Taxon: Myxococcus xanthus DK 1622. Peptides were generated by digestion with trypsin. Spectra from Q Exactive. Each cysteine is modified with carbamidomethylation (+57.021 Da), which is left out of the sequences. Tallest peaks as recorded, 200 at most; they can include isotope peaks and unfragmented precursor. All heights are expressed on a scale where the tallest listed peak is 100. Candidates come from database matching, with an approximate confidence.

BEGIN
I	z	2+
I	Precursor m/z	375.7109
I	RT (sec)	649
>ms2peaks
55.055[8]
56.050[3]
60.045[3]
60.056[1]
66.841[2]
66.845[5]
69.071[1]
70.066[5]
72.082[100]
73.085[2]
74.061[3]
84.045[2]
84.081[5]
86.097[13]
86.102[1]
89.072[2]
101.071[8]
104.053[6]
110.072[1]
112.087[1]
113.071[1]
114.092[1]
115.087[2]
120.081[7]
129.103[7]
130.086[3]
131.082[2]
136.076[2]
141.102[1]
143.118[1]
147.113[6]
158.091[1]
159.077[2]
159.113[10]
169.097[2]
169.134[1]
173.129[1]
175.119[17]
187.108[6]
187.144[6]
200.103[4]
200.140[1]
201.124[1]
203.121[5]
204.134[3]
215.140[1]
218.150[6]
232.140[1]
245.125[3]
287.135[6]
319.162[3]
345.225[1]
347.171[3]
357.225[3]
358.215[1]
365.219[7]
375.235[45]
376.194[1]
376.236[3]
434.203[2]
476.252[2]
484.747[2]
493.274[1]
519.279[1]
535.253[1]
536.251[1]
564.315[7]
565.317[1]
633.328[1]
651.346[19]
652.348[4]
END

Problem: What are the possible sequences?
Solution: VSAQFAK
How sure: 99%

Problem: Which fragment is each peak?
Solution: 60.045 is imm. S | 72.082 is imm. V | 73.085 is imm. V isotope | 84.045 is imm. Q-NH3 | 84.081 is imm. K-NH3 | 101.071 is imm. Q | 120.081 is imm. F | 129.103 is y(1)-H2O+ | 130.086 is y(1)-NH3+ | 131.082 is SA-CO internal | 147.113 is y(1)+ | 159.077 is SA internal | 159.113 is a(2)+ | 169.097 is b(2)-H2O+ | 187.108 is b(2)+ | 200.103 is AQ internal | 200.140 is y(2)-H2O+ | 201.124 is y(2)-NH3+ | 218.150 is y(2)+ | 287.135 is SAQ internal | 347.171 is AQF internal | 365.219 is y(3)+ | 434.203 is SAQF internal | 476.252 is y(4)-NH3+ | 493.274 is y(4)+ | 564.315 is y(5)+ | 565.317 is y(5)+ isotope | 651.346 is y(6)+ | 652.348 is y(6)+ isotope

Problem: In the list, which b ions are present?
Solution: b2.

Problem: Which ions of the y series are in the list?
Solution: y1, y2, y3, y4, y5 and y6.

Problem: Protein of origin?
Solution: Mce family protein (MXAN_3719, Q1D618), residues 390 to 396.